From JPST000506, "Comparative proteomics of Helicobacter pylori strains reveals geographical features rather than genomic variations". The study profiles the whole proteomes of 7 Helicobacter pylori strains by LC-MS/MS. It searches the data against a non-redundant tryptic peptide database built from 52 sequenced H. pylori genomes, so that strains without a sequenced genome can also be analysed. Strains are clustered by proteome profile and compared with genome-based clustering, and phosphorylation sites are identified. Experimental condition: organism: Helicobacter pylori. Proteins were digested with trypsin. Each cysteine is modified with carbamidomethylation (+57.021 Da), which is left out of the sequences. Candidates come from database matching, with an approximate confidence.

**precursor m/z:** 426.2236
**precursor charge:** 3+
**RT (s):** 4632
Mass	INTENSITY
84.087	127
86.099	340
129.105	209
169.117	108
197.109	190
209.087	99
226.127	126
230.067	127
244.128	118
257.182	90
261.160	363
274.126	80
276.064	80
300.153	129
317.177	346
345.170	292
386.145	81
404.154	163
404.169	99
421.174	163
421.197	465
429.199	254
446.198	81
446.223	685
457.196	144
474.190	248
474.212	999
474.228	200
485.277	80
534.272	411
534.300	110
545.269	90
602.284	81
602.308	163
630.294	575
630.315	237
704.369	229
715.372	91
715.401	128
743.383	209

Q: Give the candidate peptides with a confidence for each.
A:
  RGMEVGLICNK - 99%

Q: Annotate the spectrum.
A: {"86.099": "imm. L/I", "244.128": "y2-NH3", "261.160": "y2", "317.177": "a3", "345.170": "b3", "404.154": "y3-NH3", "474.212": "b4", "534.272": "y4", "602.308": "a6", "630.294": "b6", "704.369": "y6", "743.383": "b7"}

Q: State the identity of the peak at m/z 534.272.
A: Identity of m/z 534.272: y4 - the last 4 residues (ICNK), charge 1+.